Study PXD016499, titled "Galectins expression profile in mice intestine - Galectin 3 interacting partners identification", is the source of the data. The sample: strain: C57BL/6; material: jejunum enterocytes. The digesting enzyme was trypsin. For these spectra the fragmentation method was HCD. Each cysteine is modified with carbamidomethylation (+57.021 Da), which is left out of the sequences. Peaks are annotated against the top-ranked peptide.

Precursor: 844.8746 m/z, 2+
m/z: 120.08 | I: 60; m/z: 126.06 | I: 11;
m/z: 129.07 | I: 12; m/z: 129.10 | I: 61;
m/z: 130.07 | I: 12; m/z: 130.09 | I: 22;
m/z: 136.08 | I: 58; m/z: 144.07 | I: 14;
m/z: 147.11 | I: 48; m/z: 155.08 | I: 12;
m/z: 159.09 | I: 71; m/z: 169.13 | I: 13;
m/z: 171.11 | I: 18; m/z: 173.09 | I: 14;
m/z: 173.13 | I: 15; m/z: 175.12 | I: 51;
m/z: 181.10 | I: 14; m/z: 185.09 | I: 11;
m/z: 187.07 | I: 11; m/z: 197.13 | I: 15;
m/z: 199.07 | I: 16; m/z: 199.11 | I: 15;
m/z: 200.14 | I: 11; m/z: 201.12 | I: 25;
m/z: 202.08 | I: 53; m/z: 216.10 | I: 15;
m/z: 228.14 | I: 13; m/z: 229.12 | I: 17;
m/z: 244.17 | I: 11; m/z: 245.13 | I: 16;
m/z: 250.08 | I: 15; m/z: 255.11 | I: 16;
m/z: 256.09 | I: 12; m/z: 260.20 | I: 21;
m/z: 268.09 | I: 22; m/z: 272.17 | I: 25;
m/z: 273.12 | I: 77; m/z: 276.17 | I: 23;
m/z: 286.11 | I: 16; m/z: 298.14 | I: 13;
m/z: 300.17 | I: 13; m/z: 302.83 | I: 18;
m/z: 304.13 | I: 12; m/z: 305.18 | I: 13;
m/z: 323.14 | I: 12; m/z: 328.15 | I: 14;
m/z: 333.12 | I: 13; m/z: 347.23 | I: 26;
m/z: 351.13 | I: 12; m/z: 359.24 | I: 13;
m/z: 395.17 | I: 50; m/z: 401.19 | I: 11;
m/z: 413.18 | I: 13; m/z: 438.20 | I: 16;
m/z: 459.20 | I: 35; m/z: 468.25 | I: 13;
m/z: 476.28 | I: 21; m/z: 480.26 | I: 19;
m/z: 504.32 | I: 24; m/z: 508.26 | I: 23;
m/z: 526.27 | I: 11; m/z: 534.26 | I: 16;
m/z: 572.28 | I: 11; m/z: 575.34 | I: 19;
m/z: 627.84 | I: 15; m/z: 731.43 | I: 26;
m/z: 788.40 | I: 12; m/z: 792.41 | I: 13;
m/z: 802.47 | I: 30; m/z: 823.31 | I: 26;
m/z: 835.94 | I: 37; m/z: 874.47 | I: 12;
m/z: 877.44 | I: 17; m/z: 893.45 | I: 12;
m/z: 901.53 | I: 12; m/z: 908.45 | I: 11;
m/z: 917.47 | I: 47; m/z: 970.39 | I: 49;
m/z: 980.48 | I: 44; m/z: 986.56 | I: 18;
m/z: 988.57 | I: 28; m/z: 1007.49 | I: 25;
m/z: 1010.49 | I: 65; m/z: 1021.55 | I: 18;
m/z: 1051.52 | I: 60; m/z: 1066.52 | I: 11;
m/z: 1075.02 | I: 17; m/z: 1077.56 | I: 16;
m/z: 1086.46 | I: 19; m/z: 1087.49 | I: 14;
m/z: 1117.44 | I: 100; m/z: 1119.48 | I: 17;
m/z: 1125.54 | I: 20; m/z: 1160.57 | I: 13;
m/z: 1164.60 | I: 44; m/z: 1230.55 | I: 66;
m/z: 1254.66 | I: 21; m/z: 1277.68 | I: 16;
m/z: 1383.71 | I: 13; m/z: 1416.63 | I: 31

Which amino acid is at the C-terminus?
Arginine, written R.

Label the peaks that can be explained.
[(120.08, "immonium F"), (159.09, "immonium W"), (175.12, "y1"), (202.08, "b2"), (245.13, "a3"), (255.11, "b3-H2O"), (256.09, "b3-NH3"), (273.12, "b3"), (276.17, "y2"), (459.20, "b4"), (534.26, "y4"), (572.28, "b5"), (823.31, "y6"), (970.39, "y7"), (1117.44, "y8"), (1230.55, "y9"), (1416.63, "y10")]

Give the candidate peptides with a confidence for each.
NSAWIFFCEEETR, probability 99%

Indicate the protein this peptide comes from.
Beta-1,3-glucosyltransferase (B3glct, Q8BHT6), residues 115 to 127.